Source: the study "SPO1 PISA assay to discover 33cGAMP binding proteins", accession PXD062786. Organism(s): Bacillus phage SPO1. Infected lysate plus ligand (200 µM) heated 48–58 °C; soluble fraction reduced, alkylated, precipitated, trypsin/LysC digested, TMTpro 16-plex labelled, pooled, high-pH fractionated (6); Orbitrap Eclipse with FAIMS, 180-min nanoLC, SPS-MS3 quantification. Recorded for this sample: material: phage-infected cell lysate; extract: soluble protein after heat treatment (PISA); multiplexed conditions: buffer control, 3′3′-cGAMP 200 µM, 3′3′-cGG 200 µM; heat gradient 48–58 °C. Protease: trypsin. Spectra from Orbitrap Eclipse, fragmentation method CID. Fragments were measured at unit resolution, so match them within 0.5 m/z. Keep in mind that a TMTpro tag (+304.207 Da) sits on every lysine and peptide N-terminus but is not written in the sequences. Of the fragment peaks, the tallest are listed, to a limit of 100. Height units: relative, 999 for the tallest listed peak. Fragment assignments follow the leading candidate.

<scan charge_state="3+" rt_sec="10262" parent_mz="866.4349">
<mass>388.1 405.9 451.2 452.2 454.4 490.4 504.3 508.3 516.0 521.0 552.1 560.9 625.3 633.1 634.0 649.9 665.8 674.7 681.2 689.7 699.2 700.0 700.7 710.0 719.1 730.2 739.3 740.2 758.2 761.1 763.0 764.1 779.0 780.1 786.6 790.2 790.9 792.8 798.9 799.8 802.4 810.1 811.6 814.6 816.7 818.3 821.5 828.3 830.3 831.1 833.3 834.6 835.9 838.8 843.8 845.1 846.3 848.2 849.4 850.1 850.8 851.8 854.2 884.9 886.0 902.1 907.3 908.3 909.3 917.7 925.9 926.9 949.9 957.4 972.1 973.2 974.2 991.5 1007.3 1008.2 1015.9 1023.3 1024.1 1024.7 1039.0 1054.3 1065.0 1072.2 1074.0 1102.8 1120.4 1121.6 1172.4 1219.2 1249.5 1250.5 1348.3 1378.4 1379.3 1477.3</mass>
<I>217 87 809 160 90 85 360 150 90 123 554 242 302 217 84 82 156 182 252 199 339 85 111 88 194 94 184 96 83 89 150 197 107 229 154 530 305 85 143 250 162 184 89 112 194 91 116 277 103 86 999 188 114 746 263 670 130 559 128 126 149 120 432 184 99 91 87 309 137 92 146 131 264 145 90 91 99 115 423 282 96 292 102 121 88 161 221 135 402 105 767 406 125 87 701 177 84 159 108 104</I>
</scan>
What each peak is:
y1 +K	451.2
y2 +T	552.1
y3 +M(ox)	699.2
y4 +E	828.3
y5 +E	957.4
y6 +D	1072.2
y7 +M(ox)	1219.2
y8 +E	1348.3
y8++	674.7
y9 +E	1477.3
y9++	739.3
y11++ +VI	845.1
b3 +NTL	633.1
b4 +F	780.1
b5 +Q	908.3
b6 +V	1007.3
b7 +I	1120.4
b8 +E	1249.5
b8++	625.3
b9++ +E	689.7
b13++	949.9
b14++ +M(ox)	1023.3
b15++ +T	1074.0
y6-H2O	1054.3
y1 13C	452.2
b3 13C	634.0
y3 13C	700.0
b6 13C	1008.2
b7 13C	1121.6
b8 13C	1250.5
Top hit: NTLFQVIEEM(ox)DEEM(ox)TK
Reliability: 0.99
Next best: nothing close
Elemental formula: C99[13C]14H183N21[15N]4O39S2
Calculated mass: 2596.2898 Da
Share of listed intensity explained: 43%
Cleavages seen: 13 of 15
Precursor neutral mass: 2596.283 Da